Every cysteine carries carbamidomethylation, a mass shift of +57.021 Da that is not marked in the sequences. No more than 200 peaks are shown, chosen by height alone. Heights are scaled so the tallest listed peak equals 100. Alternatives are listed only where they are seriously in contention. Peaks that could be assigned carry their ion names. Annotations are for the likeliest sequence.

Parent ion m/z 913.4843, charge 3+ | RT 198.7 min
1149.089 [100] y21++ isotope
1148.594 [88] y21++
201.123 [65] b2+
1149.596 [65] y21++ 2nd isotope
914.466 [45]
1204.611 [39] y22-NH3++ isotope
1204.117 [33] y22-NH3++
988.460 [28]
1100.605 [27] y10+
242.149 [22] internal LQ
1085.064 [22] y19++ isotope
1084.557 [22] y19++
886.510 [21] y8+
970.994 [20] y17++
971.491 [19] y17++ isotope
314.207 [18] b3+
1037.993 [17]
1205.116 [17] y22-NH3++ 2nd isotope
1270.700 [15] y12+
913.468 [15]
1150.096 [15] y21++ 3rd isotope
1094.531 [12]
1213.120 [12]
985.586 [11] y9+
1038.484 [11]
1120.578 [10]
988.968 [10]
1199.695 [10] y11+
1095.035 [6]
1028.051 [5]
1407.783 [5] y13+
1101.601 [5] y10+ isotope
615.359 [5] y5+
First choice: SLLQGANINQYQHAVDVSALLQQAR with an M+1 precursor, 70%; else SLLQGADINQYQHAVDVSALLQQAR, 15%

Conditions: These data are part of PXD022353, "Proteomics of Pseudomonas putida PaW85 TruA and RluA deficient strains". Organism(s): Pseudomonas putida KT2440. Sample details: strain: PaW85 (KT2440 isogenic); material: whole cells; genotype: rluA deletion; medium: M9 glucose + casamino acids; time: mid-log phase. Cleavage enzyme: trypsin. The peptides were measured on LTQ Orbitrap XL.